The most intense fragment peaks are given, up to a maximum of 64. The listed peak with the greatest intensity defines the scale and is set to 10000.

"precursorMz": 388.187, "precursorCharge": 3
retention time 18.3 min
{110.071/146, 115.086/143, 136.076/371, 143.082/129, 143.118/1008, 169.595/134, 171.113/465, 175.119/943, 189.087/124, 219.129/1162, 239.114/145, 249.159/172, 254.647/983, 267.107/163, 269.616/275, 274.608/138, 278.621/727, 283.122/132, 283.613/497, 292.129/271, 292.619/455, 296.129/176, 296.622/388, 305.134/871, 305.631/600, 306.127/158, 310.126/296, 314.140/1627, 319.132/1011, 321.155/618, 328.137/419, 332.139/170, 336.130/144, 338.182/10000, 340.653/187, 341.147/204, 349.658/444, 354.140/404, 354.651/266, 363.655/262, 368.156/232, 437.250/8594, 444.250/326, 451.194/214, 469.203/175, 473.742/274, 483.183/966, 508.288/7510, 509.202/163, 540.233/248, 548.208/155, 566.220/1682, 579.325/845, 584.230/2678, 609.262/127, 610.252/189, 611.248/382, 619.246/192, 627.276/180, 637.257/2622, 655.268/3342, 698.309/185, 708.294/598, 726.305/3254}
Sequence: DTHETAAVYR
Estimated probability: 99%
Next best: none
Modified residues: none
Molecular formula: C49H75N15O18
Theoretical neutral mass: 1161.5415 Da
Intensity explained: 86%
Bonds covered: 8 of 9
Neutral mass: 1161.539 Da
Order not shown by the fragments: D1-T2
Fragment ions: H immonium at 110.071, internal AA-CO at 115.086, Y immonium at 136.076, internal AA at 143.082, internal AV-CO at 143.118, y2++ at 169.595, internal AV at 171.113, y1+ at 175.119, a2+ at 189.087, y3++ at 219.129, internal TH at 239.114, y4++ at 254.647, internal HE at 267.107, b5-H2O++ at 283.613, b5++ at 292.619, b6-H2O++ at 319.132, y2-NH3+ at 321.155, b6++ at 328.137, b3-H2O+ at 336.130, y2+ at 338.182, b3+ at 354.140, b7-H2O++ at 354.651, b7++ at 363.655, internal THE at 368.156, y3+ at 437.250, internal THET at 469.203, y8++ at 473.742, b4+ at 483.183, y4+ at 508.288, b5-H2O+ at 566.220, y5+ at 579.325, b5+ at 584.230, a6+ at 627.276, b6-H2O+ at 637.257, b6+ at 655.268, a7+ at 698.309, b7-H2O+ at 708.294, b7+ at 726.305

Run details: Recorded for this sample: run type: standard. Acquired with HCD fragmentation. The sample consists of synthetic peptides.